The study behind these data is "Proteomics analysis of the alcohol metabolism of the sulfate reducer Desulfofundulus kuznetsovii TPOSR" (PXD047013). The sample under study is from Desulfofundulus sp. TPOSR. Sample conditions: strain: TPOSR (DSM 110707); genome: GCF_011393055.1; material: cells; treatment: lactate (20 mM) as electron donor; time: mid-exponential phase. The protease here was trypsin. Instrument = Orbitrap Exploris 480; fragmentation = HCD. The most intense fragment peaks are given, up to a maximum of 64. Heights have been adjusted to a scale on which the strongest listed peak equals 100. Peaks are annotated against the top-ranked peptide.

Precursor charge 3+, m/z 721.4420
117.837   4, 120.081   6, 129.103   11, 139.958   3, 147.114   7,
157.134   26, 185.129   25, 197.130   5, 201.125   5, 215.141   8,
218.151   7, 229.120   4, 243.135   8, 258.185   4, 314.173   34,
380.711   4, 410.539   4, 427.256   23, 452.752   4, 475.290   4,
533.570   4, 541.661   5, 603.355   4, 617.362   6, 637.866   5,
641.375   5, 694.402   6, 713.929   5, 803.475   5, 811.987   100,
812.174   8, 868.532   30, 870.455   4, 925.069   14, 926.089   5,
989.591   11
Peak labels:
| m/z | ion |
|---|---|
| 147.11 | y1 |
| 218.15 | y2 |
| 475.29 | y5 |
| 617.36 | y7 |
| 713.93 | y14²⁺ |
| 811.99 | y16²⁺ |
| 868.53 | y17²⁺ |
| 925.07 | y18²⁺ |
| 989.59 | y19²⁺ |
| 185.13 | b2 |
| 314.17 | b3 |
| 427.26 | b4 |
| 129.10 | y1-H2O |
| 201.13 | y2-NH3 |
| 803.48 | y16-NH3²⁺ |
| 157.13 | a2 |
| 197.13 | int. PV |
| 215.14 | int. LE-CO |
| 229.12 | int. VE |
| 243.14 | int. LE |
Proposed sequence: ALEIIPVEVVVRNIAAGSLAK (90%)
Theoretical neutral mass: 2161.2834 Da
Intensity explained: 82%
Bonds covered: 9 of 20
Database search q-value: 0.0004
Precursor neutral mass: 2161.304 Da
Order not shown by the fragments: A1-L2, P6-V7, E8-I14, G17-L19